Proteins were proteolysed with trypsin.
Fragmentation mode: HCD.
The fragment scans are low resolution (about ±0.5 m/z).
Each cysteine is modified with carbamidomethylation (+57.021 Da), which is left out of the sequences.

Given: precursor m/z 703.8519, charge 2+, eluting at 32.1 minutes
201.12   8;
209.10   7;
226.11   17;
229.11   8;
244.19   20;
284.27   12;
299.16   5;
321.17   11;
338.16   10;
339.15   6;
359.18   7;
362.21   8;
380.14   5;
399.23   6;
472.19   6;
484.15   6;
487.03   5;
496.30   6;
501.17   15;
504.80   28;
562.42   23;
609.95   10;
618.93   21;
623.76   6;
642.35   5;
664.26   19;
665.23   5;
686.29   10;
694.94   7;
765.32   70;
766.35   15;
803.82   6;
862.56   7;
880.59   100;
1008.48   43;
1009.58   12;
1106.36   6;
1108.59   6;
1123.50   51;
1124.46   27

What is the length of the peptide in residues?
11 residues.

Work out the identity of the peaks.
284.27 is b3; 321.17 is y2-NH3; 338.16 is y2; 399.23 is b4; 484.15 is y3-NH3; 501.17 is y3; 504.80 is y7²⁺; 562.42 is y8²⁺; 609.95 is y9-H2O²⁺; 618.93 is y9²⁺; 642.35 is b6; 664.26 is y4; 665.23 is y4+i; 694.94 is precursor-H2O²⁺; 765.32 is y5; 766.35 is y5+i; 880.59 is y6; 1008.48 is y7; 1009.58 is y7+i; 1123.50 is y8; 1124.46 is y8+i

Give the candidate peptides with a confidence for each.
GILDKDTYYYR, 99%

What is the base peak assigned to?
m/z 880.59 = y6; the last 6 residues (DTYYYR), charge 1+.